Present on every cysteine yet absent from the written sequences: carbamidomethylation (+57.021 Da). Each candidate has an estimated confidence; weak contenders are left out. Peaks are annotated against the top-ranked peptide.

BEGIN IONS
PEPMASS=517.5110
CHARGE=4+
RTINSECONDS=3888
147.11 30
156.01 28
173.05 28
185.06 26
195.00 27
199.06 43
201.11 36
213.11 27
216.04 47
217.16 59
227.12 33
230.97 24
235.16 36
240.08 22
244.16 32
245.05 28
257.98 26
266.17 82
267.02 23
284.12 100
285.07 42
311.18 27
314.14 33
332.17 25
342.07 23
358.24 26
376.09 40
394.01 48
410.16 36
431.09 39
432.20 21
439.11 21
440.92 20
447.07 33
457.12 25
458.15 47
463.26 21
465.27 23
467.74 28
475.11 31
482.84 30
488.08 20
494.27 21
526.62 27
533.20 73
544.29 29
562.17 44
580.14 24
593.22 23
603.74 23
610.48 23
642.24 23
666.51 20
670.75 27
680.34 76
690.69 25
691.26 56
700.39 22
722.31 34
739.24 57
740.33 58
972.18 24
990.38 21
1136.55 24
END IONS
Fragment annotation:
- y1, 147.11
- y2, 284.12
- y3, 431.09
- y3^2, 216.04
- y4, 544.29
- y5, 691.26
- y6^2, 410.16
- y7^2, 467.74
- y9, 1136.55
- y10^2, 642.24
- y11^2, 690.69
- y12^2, 739.24
- b2, 230.97
- b3, 394.01
- b3-H2O, 376.09
- b4-H2O, 475.11
- b8-H2O^2, 457.12
Putative IDs: {"ETYVPPPFSDDKFIFHK": "almost certain"}
Formula: C100H139N21O27
Theoretical neutral mass: 2066.0149 Da
Mass error: -0.0 ppm
Bond coverage: 13 of 16
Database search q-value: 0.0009

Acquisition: The proteins were cleaved with trypsin. Fragmentation was done with HCD. Fragment tolerance: 0.5 m/z.